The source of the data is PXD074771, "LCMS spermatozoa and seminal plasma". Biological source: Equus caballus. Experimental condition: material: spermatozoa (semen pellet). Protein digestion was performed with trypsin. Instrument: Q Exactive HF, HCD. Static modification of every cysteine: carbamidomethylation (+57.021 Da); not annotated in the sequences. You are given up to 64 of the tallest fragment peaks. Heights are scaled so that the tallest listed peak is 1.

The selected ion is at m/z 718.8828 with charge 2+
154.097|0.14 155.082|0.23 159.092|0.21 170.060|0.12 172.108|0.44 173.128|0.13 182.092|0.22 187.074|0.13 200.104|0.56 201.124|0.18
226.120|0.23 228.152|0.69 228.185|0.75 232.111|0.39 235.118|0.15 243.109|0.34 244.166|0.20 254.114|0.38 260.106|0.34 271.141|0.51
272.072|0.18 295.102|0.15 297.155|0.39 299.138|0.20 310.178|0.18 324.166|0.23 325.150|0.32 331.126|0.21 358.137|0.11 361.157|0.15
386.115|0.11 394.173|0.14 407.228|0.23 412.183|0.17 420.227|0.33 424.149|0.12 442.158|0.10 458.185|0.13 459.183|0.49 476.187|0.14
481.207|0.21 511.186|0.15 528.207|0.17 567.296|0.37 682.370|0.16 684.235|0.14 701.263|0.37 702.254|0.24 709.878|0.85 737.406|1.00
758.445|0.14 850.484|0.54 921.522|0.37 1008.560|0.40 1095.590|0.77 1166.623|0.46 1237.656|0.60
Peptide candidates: {"QAAASSAIGLFCIK": 0.99}
Chemical formula: C63H105N17O19S
Explained intensity: 49%
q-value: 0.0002
From protein: Maestro heat like repeat family member 2B (MROH2B, F7AX38)
Organism: Equus caballus
Precursor neutral mass: 1435.751 Da
Order not fixed by the main ion series: Q1-A2, G9-L10, C12-K14
Explained peaks:
mz,ion
172.108,a2
182.092,b2-18
200.104,b2
254.114,b3-17
271.141,b3
324.166,b4-18
325.150,b4-17
412.183,b5-17
420.227,y3
567.296,y4
709.878,precursor-18(2+)
737.406,y6
850.484,y7
921.522,y8
1008.560,y9
1095.590,y10
1166.623,y11
1237.656,y12